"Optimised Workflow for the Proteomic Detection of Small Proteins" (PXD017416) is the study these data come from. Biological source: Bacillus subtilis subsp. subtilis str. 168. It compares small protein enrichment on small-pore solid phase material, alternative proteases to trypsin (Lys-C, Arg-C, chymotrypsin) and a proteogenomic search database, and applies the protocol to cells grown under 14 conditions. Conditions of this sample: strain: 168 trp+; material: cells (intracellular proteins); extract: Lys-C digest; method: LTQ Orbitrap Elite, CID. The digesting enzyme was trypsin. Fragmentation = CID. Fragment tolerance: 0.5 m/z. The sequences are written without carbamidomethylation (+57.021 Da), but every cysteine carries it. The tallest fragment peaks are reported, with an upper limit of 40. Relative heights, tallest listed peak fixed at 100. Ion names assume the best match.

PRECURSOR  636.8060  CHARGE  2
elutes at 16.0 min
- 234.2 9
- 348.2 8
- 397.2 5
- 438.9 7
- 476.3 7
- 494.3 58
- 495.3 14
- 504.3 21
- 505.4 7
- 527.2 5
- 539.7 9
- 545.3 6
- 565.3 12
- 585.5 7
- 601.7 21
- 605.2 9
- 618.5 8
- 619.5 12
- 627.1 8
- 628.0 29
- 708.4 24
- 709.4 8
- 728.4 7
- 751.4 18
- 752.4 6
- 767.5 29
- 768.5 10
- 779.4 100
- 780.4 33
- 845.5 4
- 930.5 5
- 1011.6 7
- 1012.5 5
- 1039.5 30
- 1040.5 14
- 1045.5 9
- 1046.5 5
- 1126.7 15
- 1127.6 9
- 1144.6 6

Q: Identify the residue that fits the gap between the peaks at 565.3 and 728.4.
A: The gap amounts to 163.1; the matching residue is tyrosine (Y) at residue mass 163.1.

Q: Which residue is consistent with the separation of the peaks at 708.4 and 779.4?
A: A difference of 71.0 is observed; it matches alanine (A), residue mass 71.0.

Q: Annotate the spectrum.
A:
m/z 234.2: y2
m/z 397.2: y3
m/z 494.3: y4
m/z 565.3: y5
m/z 728.4: y6
m/z 930.5: y8
m/z 1045.5: y9
m/z 601.7: y10^2
m/z 545.3: b5
m/z 708.4: b6
m/z 779.4: b7
m/z 438.9: b8^2
m/z 1039.5: b9
m/z 476.3: y4-18
m/z 527.2: b5-18
m/z 751.4: a7
m/z 628.0: precursor-18^2
m/z 495.3: y4 isotope
m/z 709.4: b6 isotope
m/z 780.4: b7 isotope
m/z 1040.5: b9 isotope
m/z 1046.5: y9 isotope

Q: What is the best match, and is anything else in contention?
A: ARDMAYAPYSK
Confidence in the match: very strong, 99%
Alternatives: -

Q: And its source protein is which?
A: Cytidine deaminase (cdd, P19079), residues 13 to 23; number of other genes with the same peptide: 1.